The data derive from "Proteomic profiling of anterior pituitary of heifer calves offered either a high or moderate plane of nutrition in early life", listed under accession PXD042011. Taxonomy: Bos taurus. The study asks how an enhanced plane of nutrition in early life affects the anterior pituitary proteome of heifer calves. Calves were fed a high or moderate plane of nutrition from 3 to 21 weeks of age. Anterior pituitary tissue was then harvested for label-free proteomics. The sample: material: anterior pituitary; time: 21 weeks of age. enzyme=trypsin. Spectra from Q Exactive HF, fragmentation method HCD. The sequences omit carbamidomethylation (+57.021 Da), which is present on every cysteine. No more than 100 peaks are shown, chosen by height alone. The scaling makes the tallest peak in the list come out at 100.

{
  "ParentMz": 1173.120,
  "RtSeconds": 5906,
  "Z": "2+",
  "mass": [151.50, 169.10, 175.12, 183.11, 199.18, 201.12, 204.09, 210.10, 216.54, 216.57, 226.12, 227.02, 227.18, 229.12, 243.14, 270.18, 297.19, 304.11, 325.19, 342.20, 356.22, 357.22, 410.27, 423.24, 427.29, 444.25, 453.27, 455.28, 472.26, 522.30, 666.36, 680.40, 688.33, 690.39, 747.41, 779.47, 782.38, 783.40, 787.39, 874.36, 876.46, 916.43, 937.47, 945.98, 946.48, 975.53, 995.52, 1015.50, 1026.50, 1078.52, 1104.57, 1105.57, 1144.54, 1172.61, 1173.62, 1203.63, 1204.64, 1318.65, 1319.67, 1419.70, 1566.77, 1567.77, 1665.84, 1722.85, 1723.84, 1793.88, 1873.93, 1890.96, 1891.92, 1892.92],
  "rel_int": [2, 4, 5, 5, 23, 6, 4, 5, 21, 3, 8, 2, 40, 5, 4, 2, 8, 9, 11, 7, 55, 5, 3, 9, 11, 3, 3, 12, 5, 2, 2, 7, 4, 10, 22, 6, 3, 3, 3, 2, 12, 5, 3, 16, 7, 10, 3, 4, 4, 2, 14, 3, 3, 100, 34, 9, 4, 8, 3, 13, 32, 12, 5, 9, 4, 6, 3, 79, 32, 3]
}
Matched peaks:
ion	m/z
y1 +R	175.12
y3 +TF	423.24
y4 +V	522.30
y6 +PA	690.39
y7 +G	747.41
y8 +E	876.46
y9 +V	975.53
y10 +E	1104.57
y11 +V	1203.63
y12 +D	1318.65
y13 +T	1419.70
y14 +F	1566.77
y15 +V	1665.84
y16 +G	1722.85
y17 +A	1793.88
y18 +P	1890.96
y18++	945.98
y19++ +V	995.52
b2 +LL	227.18
b3 +E	356.22
b4 +V	455.28
b7 +PAG	680.40
b8 +V	779.47
y18-NH3	1873.93
y18-NH3++	937.47
a2	199.18
a4	427.29
internal-PA	169.10
internal-VT-H2O	183.11
internal-VT	201.12
internal-PAG	226.12
internal-EV	229.12
internal-LE	243.14
internal-VPAG	325.19
internal-LEV	342.20
internal-PAGVF	472.26
b3 iso1	357.22
y18++ iso1	946.48
y10 iso1	1105.57
y11 iso1	1204.64
y12 iso1	1319.67
y14 iso1	1567.77
y16 iso1	1723.84
Proposed sequence: LLEVPAGVFTDVEVEGPAVTFR (0.99)
PTMs: none; Molecular formula: C108H169N25O33; Intensity explained: 66%; Protein match: Protein tyrosine phosphatase receptor type N2 (PTPRN2, F1MDF8); Protein positions: 519-540; Residues the ladder does not order: P17-A18, T20-F21